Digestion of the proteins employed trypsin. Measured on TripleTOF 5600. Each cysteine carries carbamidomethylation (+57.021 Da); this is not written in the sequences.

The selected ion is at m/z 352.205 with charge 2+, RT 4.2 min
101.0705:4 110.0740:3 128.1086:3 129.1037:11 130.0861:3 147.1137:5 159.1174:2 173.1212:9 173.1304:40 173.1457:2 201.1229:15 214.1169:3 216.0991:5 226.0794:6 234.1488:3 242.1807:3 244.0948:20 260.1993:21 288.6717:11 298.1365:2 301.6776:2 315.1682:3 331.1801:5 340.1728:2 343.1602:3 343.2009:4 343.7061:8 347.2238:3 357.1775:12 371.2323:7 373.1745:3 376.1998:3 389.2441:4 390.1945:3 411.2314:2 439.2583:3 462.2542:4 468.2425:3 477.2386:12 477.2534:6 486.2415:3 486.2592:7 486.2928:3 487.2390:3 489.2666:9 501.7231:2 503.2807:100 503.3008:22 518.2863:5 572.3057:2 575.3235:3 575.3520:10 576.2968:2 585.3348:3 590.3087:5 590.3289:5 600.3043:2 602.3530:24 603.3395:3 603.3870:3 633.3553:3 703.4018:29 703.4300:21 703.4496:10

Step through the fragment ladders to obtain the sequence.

In neutral form, the 2+ precursor at m/z 352.205 has a mass of 702.395 Da.

We read the y series from the C-terminus, starting from water plus a proton (19.018):
y1 147.1137: +128.0959 = K
y2 260.1993: +113.0856 = L/I
y ion 503.2807: +243.0814 = a mass that would fit D + Q, or E + N, or G + W
y ion 590.3087: +87.0280 = S
What remains between the final y ion and the whole peptide (MH+)? 113.09 = L/I

b ladder as read from the N-terminus, with a proton (1.007) as the base:
b2 201.1229: +200.1156 = a mass that would fit L/I + S, or T + V
b4 373.1745: +172.0516 = a mass that would fit D + G
The last b ion falls 312.22 short of MH+ minus water, which corresponds to perhaps R + R

From b 373.1745, y 260.1993 and the neutral mass: 71.04 = A

The steps fix LS[gap 172.0516]ALK, where a mass stands for residues that they leave open. L is written for L/I.

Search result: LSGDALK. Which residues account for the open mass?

GD weighs 172.048, for the gap of 172.0516.
Peptide mass: 702.391 Da (calculated).

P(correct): 85%
Peak annotations: 129.1037 y1-H2O, 130.0861 y1-NH3, 147.1137 y1, 173.1304 a2, 201.1229 b2, 244.0948 internal-GDA, 260.1993 y2, 343.2009 precursor-H2O++, 357.1775 internal-GDAL, 373.1745 b4, 486.2592 y5-NH3, 503.2807 y5, 572.3057 y6-H2O, 590.3087 y6, 703.4018 precursor